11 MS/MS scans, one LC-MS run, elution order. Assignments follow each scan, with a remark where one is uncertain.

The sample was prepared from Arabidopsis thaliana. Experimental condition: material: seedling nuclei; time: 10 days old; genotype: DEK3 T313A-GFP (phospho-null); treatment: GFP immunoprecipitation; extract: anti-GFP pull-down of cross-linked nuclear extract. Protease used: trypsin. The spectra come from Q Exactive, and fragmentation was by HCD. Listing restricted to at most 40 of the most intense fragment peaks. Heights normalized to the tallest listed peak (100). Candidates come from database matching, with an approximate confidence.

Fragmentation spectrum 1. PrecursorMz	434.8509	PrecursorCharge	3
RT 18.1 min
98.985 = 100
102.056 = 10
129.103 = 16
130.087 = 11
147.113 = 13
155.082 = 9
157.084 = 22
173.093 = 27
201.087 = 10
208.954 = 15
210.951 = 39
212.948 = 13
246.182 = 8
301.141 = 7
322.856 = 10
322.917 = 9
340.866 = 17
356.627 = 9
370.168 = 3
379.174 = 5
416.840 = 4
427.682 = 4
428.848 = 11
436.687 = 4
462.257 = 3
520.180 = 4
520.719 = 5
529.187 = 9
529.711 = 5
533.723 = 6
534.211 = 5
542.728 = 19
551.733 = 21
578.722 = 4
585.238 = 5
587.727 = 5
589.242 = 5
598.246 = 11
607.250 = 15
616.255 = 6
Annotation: 147.113 (y1 +K); 246.182 (y2 +V); 462.257 (y4 +SE); 436.687 (y7(2+) +D[Cation:Ca]KE); 551.733 (y9(2+) +TE); 616.255 (y10(2+) +E); 201.087 (b2 +AE); 356.627 (b6(2+)); 529.187 (b9(2+) +ESE); 578.722 (b10(2+) +V); 129.103 (y1-H2O); 130.087 (y1-NH3); 427.682 (y7-H2O(2+)); 542.728 (y9-H2O(2+)); 607.250 (y10-H2O(2+)); 520.180 (b9-H2O(2+)); 173.093 (a2); 428.848 (prec-H2O(3+)); 102.056 (imm. E)
Likeliest peptide: AETEDKESEVK with a calcium ion in place of two protons (+37.947 Da) (unlocalised)
Certainty: 0.90
Competing matches: nothing close
Measured neutral mass: 1301.531 Da

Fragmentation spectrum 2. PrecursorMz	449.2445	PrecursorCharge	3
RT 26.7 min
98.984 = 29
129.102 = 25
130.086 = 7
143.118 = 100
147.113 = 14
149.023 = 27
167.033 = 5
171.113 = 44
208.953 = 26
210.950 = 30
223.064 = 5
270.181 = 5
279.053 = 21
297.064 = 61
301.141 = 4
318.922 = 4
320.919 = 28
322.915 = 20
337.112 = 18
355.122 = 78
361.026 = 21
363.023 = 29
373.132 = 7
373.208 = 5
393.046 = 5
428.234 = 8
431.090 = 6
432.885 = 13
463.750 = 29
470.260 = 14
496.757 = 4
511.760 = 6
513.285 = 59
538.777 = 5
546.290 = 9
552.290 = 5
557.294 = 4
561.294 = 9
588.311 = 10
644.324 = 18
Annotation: 147.113 (y1 +K); 373.208 (y3 +PE); 470.260 (y4 +P); 557.294 (y5 +S); 644.324 (y6 +S); 538.777 (y9(2+) +AAK[Hex]); 588.311 (y10(2+) +V); 171.113 (b2 +AV); 270.181 (b3 +V); 129.102 (y1-H2O); 130.086 (y1-NH3); 143.118 (a2)
Likeliest peptide: AVVAAK[Hex]SSPPEK
Certainty: 0.75
Competing matches: nothing close
Measured neutral mass: 1344.712 Da

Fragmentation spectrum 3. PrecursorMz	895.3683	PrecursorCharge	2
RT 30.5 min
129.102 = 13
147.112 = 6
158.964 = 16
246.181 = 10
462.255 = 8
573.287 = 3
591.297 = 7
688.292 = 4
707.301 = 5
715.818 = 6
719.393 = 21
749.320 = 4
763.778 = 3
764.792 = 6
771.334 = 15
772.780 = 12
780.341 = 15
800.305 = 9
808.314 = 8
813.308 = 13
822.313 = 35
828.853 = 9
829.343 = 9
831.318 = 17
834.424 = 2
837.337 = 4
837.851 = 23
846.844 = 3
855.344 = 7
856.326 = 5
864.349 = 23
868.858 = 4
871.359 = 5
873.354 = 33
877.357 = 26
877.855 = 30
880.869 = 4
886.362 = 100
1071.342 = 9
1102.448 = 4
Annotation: 147.112 (y1 +K); 246.181 (y2 +V); 462.255 (y4 +SE); 591.297 (y5 +E); 719.393 (y6 +K); 834.424 (y7 +D); 1102.448 (y9 +TE[Cation:Ca]); 715.818 (y12(2+) +KAE); 780.341 (y13(2+) +E); 837.851 (y14(2+) +D); 1071.342 (b9); 772.780 (b13(2+)); 822.313 (b14(2+) +V); 129.102 (y1-H2O); 573.287 (y5-H2O); 707.301 (y12-NH3(2+)); 771.334 (y13-H2O(2+)); 828.853 (y14-H2O(2+)); 829.343 (y14-NH3(2+)); 763.778 (b13-H2O(2+)); 813.308 (b14-H2O(2+)); 886.362 (prec-H2O(2+))
Likeliest peptide: DDEKAETEDKESEVK, carrying a calcium ion in place of two protons (+37.947 Da) at an undetermined site
Certainty: 0.90
Competing matches: nothing close
Measured neutral mass: 1788.722 Da

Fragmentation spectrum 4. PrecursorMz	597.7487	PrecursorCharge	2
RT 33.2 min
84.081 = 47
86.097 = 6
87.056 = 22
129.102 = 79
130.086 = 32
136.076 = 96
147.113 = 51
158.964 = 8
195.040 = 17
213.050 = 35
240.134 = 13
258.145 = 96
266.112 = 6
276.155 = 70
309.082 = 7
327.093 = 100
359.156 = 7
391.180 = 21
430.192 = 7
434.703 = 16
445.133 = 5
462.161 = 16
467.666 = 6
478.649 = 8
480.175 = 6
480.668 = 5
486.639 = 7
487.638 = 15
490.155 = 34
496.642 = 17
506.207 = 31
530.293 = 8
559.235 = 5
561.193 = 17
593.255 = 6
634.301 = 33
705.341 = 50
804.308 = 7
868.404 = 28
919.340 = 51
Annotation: 147.113 (y1 +K); 276.155 (y2 +E); 391.180 (y3 +D); 506.207 (y4 +D); 634.301 (y5 +K); 705.341 (y6 +A); 868.404 (y7 +Y); 434.703 (y7(2+)); 213.050 (b2 +DN[Ammonia-loss]); 327.093 (b3 +N); 490.155 (b4 +Y); 561.193 (b5 +A); 804.308 (b7 +KD); 919.340 (b8 +D); 129.102 (y1-H2O); 130.086 (y1-NH3); 258.145 (y2-H2O); 195.040 (b2-H2O); 309.082 (b3-H2O); 462.161 (a4); 359.156 (internal-KDD); 430.192 (internal-AKDD); 84.081 (imm. K-NH3); 87.056 (imm. N); 136.076 (imm. Y)
Likeliest peptide: DN[Ammonia-loss]NYAKDDEK
Certainty: 0.70
Competing matches: nothing close
Measured neutral mass: 1193.483 Da

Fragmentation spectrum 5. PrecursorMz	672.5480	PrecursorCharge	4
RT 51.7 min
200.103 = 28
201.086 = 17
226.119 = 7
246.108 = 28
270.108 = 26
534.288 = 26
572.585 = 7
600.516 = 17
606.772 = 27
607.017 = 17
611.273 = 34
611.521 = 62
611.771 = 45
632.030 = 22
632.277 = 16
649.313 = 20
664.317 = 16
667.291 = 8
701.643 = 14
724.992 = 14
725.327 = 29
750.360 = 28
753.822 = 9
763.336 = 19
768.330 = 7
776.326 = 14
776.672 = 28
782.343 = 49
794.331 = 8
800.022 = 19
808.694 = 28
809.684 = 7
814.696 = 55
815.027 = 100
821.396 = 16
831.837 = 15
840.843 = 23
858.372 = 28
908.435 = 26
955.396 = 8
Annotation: 534.288 (y5); 649.313 (y6 +D); 750.360 (y7 +T); 821.396 (y8 +A); 908.435 (y9 +S); 858.372 (y17(2+)); 724.992 (y22(3+)); 763.336 (y23(3+) +D); 782.343 (y24(3+) +G); 814.696 (y25(3+) +P); 611.273 (y25(4+)); 246.108 (b3 +SGT); 840.843 (b18(2+)); 831.837 (b18-H2O(2+)); 270.108 (internal-PGD); 611.521 (y25(4+) isotope); 611.771 (y25(4+) 2nd isotope); 725.327 (y22(3+) isotope); 815.027 (y25(3+) isotope)
Likeliest peptide: SGTPGDASGNKPQTDATGVSATDTASQK plus a calcium ion in place of two protons (+37.947 Da), site not determined
Certainty: 0.40
Competing matches: nothing close
Measured neutral mass: 2686.163 Da

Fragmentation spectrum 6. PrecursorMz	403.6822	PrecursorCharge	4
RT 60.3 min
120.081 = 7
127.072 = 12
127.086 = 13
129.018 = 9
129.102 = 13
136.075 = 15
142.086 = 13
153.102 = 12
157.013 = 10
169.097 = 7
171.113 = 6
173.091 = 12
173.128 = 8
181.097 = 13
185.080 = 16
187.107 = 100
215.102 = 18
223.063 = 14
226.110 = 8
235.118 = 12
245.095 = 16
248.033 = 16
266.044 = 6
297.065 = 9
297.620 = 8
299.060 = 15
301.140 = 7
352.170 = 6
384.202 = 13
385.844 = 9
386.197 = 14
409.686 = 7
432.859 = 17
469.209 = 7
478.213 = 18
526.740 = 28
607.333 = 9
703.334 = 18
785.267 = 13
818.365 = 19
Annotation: 171.113 (y3(2+) +PPK); 703.334 (y6 +GC[+45.9877]R); 352.170 (y6(2+)); 235.118 (y6(3+)); 818.365 (y7 +N[+0.9840]); 409.686 (y7(2+)); 478.213 (y8(2+) +H); 526.740 (y9(2+) +P); 432.859 (y11(3+) +PM[+15.9949]); 215.102 (b2 +DV); 129.102 (y1-H2O); 187.107 (a2); 245.095 (internal-PM[+15.9949])
Likeliest peptide: DVTPM[+15.9949]PHN[+0.9840]GC[+45.9877]RPPK
Certainty: 0.85
Competing matches: nothing close
Measured neutral mass: 1610.700 Da

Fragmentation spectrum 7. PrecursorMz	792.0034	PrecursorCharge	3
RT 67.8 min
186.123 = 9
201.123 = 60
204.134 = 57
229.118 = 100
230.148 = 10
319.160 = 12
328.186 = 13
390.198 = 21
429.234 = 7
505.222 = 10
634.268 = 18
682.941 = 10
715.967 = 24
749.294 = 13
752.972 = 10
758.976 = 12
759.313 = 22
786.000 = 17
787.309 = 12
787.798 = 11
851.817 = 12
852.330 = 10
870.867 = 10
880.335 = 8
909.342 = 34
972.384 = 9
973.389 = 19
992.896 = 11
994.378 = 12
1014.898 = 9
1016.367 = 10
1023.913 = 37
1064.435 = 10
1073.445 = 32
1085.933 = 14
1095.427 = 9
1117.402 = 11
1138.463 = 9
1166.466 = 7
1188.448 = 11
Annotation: 204.134 (y2 +GK); 319.160 (y3 +D); 390.198 (y4 +A); 505.222 (y5 +D); 634.268 (y6 +E); 749.294 (y7 +D); 880.335 (y8 +M); 994.378 (y9 +N); 1095.427 (y10 +T); 1166.466 (y11 +A); 787.309 (y15(2+)); 851.817 (y16(2+) +E); 909.342 (y17(2+) +D); 973.389 (y18(2+) +K); 1023.913 (y19(2+) +T); 682.941 (y19(3+)); 1073.445 (y20(2+) +V); 715.967 (y20(3+)); 758.976 (y21(3+) +E); 229.118 (b2 +VE); 328.186 (b3 +V); 429.234 (b4 +T); 870.867 (b16(2+)); 992.896 (b18(2+) +ED); 1085.933 (b20(2+) +AD); 186.123 (y2-H2O); 1014.898 (y19-H2O(2+)); 1064.435 (y20-H2O(2+)); 201.123 (a2); 786.000 (prec-H2O(3+)); 230.148 (internal-TK); 759.313 (y21(3+) isotope)
Likeliest peptide: VEVTKDEGQAEATNMDEDADGK, carrying a sodium ion in place of a proton (+21.982 Da) at an undetermined site
Certainty: 0.90
Competing matches: nothing close
Measured neutral mass: 2372.988 Da

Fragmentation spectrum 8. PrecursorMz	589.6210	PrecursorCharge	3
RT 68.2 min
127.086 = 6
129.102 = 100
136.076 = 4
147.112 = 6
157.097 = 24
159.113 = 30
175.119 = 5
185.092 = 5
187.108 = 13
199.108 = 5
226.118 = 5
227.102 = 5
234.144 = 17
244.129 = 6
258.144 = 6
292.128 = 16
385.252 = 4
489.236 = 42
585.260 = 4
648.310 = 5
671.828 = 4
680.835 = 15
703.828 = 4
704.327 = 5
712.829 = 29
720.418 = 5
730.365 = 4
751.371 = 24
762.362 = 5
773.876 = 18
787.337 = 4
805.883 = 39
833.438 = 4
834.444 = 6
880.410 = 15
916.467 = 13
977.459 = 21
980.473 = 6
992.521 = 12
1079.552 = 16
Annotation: 147.112 (y1 +K); 234.144 (y2 +S); 833.438 (y7); 980.473 (y8 +M[Oxidation]); 1079.552 (y9 +V); 648.310 (y11(2+) +DT); 712.829 (y12(2+) +E); 762.362 (y13(2+) +V); 805.883 (y14(2+) +S); 157.097 (b2 +GV); 244.129 (b3 +S); 916.467 (y8-CH4SO); 680.835 (y12-CH4SO(2+)); 703.828 (y12-H2O(2+)); 704.327 (y12-NH3(2+)); 730.365 (y13-CH4SO(2+)); 226.118 (b3-H2O); 129.102 (a2); 159.113 (internal-VS-CO); 187.108 (internal-VS); 258.144 (internal-KE)
Likeliest peptide: GVSVEDTVM[Oxidation]KENVESK
Certainty: 0.99
Competing matches: nothing close
Mods: oxidation on M9
Monoisotopic mass: 1765.8404 Da
Measured neutral mass: 1765.841 Da

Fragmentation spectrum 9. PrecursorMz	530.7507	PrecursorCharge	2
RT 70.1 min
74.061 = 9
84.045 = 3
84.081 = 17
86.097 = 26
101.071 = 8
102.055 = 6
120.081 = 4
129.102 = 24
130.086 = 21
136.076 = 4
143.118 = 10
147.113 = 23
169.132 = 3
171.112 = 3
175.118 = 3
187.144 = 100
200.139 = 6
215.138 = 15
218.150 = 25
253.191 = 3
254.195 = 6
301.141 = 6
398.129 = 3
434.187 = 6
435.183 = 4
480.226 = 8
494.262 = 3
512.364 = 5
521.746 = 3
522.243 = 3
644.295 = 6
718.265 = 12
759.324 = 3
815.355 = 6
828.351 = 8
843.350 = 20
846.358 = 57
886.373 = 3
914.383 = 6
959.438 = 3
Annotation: 147.113 (y1 +K); 218.150 (y2 +A); 494.262 (y4 +FE); 759.324 (y6 +D[Cation:Na]Q); 846.358 (y7 +S); 959.438 (y8 +L); 480.226 (y8(2+)); 215.138 (b2 +TL); 843.350 (b7); 914.383 (b8 +A); 129.102 (y1-H2O); 130.086 (y1-NH3); 200.139 (y2-H2O); 828.351 (y7-H2O); 74.061 (a1); 187.144 (a2); 815.355 (a7); 521.746 (prec-H2O(2+)); 84.045 (imm. E-H2O); 84.081 (imm. K-NH3); 86.097 (imm. L/I); 101.071 (imm. Q); 102.055 (imm. E); 120.081 (imm. F); 522.243 (prec-H2O(2+) isotope)
Likeliest peptide: TLSDQFEAK with a sodium ion in place of a proton (+21.982 Da); the site is not settled
Certainty: 0.90
Competing matches: nothing close
Measured neutral mass: 1059.487 Da

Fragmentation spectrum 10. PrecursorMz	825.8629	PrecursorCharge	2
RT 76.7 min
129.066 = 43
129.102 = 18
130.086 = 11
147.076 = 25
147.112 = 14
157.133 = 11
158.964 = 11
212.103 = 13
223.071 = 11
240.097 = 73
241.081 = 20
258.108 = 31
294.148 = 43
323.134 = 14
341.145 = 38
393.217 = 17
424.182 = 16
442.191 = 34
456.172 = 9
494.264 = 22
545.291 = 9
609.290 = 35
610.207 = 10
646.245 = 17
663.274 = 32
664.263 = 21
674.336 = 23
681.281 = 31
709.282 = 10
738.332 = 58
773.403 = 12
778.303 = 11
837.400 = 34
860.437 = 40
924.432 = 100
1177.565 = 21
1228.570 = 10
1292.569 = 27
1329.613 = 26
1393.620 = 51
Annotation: 147.112 (y1 +K); 294.148 (y2 +M[Oxidation]); 393.217 (y3 +V); 494.264 (y4 +T); 609.290 (y5 +D); 738.332 (y6 +E); 837.400 (y7 +V); 924.432 (y8 +S); 1292.569 (y12); 1393.620 (y13 +T); 258.108 (b2 +EQ); 129.102 (y1-H2O); 130.086 (y1-NH3); 545.291 (y5-CH4SO); 674.336 (y6-CH4SO); 773.403 (y7-CH4SO); 860.437 (y8-CH4SO); 1228.570 (y12-CH4SO); 1329.613 (y13-CH4SO); 240.097 (b2-H2O); 241.081 (b2-NH3); 341.145 (b3-H2O); 456.172 (b4-H2O); 610.207 (b6-H2O); 709.282 (b7-H2O)
Likeliest peptide: EQTDD[Dehydrated]GVSVEDTVM[Oxidation]K
Certainty: 0.55
Competing matches: EQTD[Dehydrated]DGVSVEDTVM[Oxidation]K, probability 0.30
The doubt is over which residue is modified.
Measured neutral mass: 1649.711 Da

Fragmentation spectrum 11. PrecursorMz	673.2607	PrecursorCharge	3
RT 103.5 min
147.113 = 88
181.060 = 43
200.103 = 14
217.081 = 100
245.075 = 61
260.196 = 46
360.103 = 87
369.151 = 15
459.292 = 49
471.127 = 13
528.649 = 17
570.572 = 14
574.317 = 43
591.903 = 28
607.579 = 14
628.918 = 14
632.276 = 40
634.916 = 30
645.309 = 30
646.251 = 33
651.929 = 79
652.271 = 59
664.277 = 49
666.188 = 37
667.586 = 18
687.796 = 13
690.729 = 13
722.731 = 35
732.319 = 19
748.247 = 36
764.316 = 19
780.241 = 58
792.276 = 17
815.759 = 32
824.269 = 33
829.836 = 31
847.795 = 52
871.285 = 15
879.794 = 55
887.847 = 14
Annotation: 147.113 (y1 +K); 260.196 (y2 +I); 459.292 (y4 +AQ); 574.317 (y5 +D); 664.277 (y11(2+)); 764.316 (y13(2+) +AE); 829.836 (y14(2+) +M); 591.903 (y15(3+) +D); 634.916 (y16(3+) +E); 245.075 (b2 +DE); 360.103 (b3 +D); 632.276 (y11-CH4SO(2+)); 732.319 (y13-CH4SO(2+)); 217.081 (a2); 651.929 (prec-CH4SO(3+)); 667.586 (prec-NH3(3+)); 200.103 (internal-AQ)
Likeliest peptide: DEDMAEPDNM[Oxidation]EIDAQIK and a calcium ion in place of two protons (+37.947 Da), position not fixed by the fragments
Certainty: 0.90
Competing matches: nothing close
Measured neutral mass: 2016.760 Da